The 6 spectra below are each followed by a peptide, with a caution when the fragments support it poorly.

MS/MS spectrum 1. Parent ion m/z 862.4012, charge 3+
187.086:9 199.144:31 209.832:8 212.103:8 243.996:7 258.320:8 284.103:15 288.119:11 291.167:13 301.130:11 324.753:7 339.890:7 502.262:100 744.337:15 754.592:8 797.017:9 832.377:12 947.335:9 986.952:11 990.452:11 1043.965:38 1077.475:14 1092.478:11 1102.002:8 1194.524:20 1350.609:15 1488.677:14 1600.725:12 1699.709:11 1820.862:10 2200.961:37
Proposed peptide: VVWNNADN(+0.98)AIHTATSGTGASDPNSGK [60%]; else VVWNN(+0.98)ADNAIHTATSGTGASDPNSGK [20%]
Peak labels (best match): y3 291.167; y5 502.262; y9 832.377; y11 990.452; y12 1077.475; y15 1350.609; y16++ 744.337; y21++ 986.952; y22++ 1043.965; y23 2200.961; b2 199.144; y23-NH3++ 1092.478; PN internal 212.103; WN internal 301.130

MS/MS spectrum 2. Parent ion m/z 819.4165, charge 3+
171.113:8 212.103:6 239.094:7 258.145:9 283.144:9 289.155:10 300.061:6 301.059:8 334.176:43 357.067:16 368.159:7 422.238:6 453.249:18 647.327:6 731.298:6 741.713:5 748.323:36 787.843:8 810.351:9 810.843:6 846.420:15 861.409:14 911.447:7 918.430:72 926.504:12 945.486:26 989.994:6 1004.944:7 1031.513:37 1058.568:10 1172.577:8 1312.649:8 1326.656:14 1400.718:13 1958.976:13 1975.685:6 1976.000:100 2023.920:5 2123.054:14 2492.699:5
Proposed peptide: IGYFPNINHAQAVIGLGN(-17.03)GDFQK [35%]
Peak labels: y3 422.238; y7 748.323; y8 861.409; y9 918.430; y10 1031.513; y14 1400.718; y19 1976.000; y20 2123.054; b2 171.113; b3 334.176; b12 1326.656; y2-NH3 258.145; y7-NH3 731.298; y13-NH3 1312.649; y19-NH3 1958.976; PN internal 212.103; GYF internal 368.159; PNINHA internal 647.327

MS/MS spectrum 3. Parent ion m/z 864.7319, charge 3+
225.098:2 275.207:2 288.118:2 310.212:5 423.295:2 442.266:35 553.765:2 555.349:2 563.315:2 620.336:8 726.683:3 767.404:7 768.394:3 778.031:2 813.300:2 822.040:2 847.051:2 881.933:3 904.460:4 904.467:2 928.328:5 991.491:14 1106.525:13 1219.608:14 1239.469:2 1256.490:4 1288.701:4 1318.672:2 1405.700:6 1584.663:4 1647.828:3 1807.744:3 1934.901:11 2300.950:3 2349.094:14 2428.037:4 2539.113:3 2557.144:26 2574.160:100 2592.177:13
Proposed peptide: QN(+0.98)GDNKGDDIESVLDSHFGSSNKK [55%]; else QNGDN(+0.98)KGDDIESVLDSHFGSSNKK [35%]
Peak labels (best match): y2 275.207; y5 563.315; y6 620.336; y7 767.404; y8 904.460; y9 991.491; y10 1106.525; y10++ 553.765; y11 1219.608; y12 1318.672; y13 1405.700; y15 1647.828; y16++ 881.933; y18 1934.901; y22 2349.094; y23+++ 822.040; b8-NH3 813.300; b9-NH3 928.328; b12-H2O 1256.490; b15-NH3 1584.663; b22-NH3 2300.950; parent 2592.177

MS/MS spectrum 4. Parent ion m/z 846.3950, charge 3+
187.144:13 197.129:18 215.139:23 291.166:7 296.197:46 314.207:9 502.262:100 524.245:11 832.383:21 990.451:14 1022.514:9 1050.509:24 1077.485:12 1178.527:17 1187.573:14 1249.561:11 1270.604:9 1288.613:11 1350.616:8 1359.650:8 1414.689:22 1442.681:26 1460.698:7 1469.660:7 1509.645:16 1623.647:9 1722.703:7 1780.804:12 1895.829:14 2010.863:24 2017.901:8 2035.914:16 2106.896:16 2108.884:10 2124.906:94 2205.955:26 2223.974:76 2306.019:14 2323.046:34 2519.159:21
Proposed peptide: no reliable match

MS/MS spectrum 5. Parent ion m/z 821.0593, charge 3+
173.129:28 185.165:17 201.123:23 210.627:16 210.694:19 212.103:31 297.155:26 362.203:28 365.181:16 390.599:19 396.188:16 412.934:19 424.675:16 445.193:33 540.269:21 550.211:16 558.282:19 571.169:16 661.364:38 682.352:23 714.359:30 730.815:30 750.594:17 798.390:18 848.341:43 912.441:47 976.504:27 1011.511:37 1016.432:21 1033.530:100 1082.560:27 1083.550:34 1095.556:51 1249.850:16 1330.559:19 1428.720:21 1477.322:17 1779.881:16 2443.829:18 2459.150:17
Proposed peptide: TN(+0.98)DAFSPNPAQANVGDTVIWTNK [80%]; else TNDAFSPN(+0.98)PAQANVGDTVIWTNK [5%]
Peak labels (best match): y3 362.203; y5 661.364; y8 976.504; y9 1033.530; b5 550.211; b8 848.341; b10 1016.432; y10-NH3++ 558.282; y13-NH3 1428.720; y13-H2O++ 714.359; PAQ internal 297.155; SPNP internal 396.188

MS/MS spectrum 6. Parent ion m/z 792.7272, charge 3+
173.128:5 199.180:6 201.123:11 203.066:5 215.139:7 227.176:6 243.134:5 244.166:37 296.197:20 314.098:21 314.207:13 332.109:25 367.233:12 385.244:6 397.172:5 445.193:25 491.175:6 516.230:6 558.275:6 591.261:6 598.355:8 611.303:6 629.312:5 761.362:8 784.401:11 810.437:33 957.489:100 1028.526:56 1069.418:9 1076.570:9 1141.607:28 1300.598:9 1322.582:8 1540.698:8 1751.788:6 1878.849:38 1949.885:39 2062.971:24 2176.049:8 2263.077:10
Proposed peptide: ISILAGAATQGAPDYDPDASPVPK with a sodium ion in place of a proton (+21.982 Da); the site is not settled [40%]
Peak labels: y2 244.166; y6 598.355; y8 810.437; y12 1322.582; y19 1878.849; y20 1949.885; y21 2062.971; y22 2176.049; y23 2263.077; b2 201.123; b3 314.207; b3-H2O 296.197; a2 173.128; SILA internal 385.244; YDPD internal 491.175

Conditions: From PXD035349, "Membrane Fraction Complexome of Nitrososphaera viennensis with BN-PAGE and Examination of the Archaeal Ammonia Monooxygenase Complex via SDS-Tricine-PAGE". Organism of origin: Nitrososphaera viennensis EN76. The study characterises the membrane protein complexes of the ammonia-oxidizing archaeon Nitrososphaera viennensis to determine the subunit composition of the ammonia monooxygenase (AMO) complex. Membrane proteins from bioreactor-grown cells were separated by blue native PAGE, and gel bands were analysed by proteomics. The main AMO band was further resolved by SDS-Tricine-PAGE, and an AmoC band was digested with trypsin, chymotrypsin or GluC to distinguish AmoC homologs. Experimental condition: strain: EN76; material: membrane fraction; medium: freshwater medium with ammonium chloride and pyruvate; setting: continuous bioreactor culture; extract: n-dodecyl-beta-D-maltoside solubilised membrane proteins, gel bands. Protein cleavage by trypsin. Spectra were acquired on Q Exactive HF. Charge deconvolution was applied to those fragments whose charge was readable.